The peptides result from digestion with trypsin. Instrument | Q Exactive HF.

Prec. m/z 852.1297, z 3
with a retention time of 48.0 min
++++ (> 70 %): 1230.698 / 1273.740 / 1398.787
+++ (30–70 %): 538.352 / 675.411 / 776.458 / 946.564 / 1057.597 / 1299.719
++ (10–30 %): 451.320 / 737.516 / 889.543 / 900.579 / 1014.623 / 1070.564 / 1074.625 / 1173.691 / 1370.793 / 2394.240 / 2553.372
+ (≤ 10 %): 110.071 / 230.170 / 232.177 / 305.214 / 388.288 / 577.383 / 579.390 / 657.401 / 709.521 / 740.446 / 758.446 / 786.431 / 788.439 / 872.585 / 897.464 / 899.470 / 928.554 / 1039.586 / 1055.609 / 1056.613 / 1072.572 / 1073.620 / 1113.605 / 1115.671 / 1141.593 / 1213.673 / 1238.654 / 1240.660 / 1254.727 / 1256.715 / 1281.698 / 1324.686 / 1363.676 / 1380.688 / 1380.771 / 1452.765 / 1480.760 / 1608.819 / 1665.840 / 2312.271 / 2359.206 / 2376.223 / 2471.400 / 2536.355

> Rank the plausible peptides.
[TMTpro]-K[TMTpro]YNTDC[Trioxidation]VQGLTHSK[TMTpro], 90%

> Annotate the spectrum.
b_5 (1230.70), y_6 (946.56), y_7-NH3 (1057.60), y_4 (776.46), y_2 (538.35), y_3 (675.41), b_1 (737.52), y_8 (1173.69), y_7 (1074.63), b_2 (900.58), b_3 (1014.62), y_1 (451.32), y_5 (889.54), y_9 (1324.69), b_4 (1115.67), y_7-H2O (1056.61), intact tag (305.21), y_6-H2O (928.55), imm H (110.07), b_6-H2O (1363.68), a_1 (709.52), b_7 (1480.76), b_9 (1665.84), y_3-H2O (657.40), b_5-NH3 (1213.67), y_4-H2O (758.45), a_2 (872.59), b_8 (1608.82), a_7 (1452.77)

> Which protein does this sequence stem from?
Sodium/potassium-transporting ATPase subunit alpha-3 (Atp1a3, P06687), residues 44 to 57.

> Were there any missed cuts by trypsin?
1, namely after K1.

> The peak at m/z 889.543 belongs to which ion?
Identity of m/z 889.543: y_5 - the last 5 residues (LTHSK), charge 1+.